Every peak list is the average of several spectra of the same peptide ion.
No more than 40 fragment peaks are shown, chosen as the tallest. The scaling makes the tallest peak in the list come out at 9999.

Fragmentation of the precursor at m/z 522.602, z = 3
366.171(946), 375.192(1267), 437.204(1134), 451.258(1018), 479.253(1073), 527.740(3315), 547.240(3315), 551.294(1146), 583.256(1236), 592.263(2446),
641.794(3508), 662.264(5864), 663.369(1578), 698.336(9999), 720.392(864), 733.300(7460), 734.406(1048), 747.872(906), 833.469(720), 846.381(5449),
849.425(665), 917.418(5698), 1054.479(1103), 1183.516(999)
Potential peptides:
- AVLVEHALAN(+0.98)GDAER [0.99]
PTMs: deamidation on N10; Calculated monoisotopic mass: 1564.7845 Da; Bonds covered: 11 of 14; Order not fixed by the main ion series: G11-D12, A13-R15
Peak assignments: y3 (375.192); y5 (547.240); y6 (662.264); y7 (733.300); y8 (846.381); y9 (917.418); y10 (1054.479); y10++ (527.740); y11 (1183.516); y11++ (592.263); y12++ (641.794); y13++ (698.336); y14++ (747.872); b7 (720.392); b8 (833.469); y11-H2O++ (583.256); internal VEH (366.171); internal VEHA (437.204); internal LVEH (479.253)

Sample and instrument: Sampled organism(s): Zea mays. Fragmentation = CID.